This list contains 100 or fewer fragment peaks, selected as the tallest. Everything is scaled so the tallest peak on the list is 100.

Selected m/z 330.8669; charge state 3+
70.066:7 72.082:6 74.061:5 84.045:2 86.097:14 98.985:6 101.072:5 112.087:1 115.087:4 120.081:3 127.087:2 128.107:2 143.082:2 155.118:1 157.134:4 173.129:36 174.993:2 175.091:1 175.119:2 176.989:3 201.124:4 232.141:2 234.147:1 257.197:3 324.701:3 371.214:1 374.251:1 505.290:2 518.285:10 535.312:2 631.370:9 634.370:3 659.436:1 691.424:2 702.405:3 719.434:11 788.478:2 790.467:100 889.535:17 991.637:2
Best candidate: TVAAIFRGR
Conf.: confident
Elemental formula: C44H75N15O11
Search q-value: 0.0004
Measured neutral mass: 989.579 Da
Peaks accounted for: 72.082 = immonium V; 74.061 = a1; 86.097 = immonium L/I; 112.087 = immonium R-NH3; 115.087 = internal AA-CO; 120.081 = immonium F; 143.082 = internal AA; 173.129 = a2; 175.119 = y1; 201.124 = b2; 232.141 = y2; 324.701 = y5 2+; 371.214 = y3-NH3; 518.285 = y4-NH3; 535.312 = y4; 631.370 = y5-NH3; 702.405 = y6-NH3; 719.434 = y6; 790.467 = y7; 889.535 = y8

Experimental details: Sample source (organism): Homo sapiens. Sample details: extract: MHC class I immunoprecipitated peptides. The workflow contained no protease digestion step. Tandem mass spectra were obtained on orbitrap.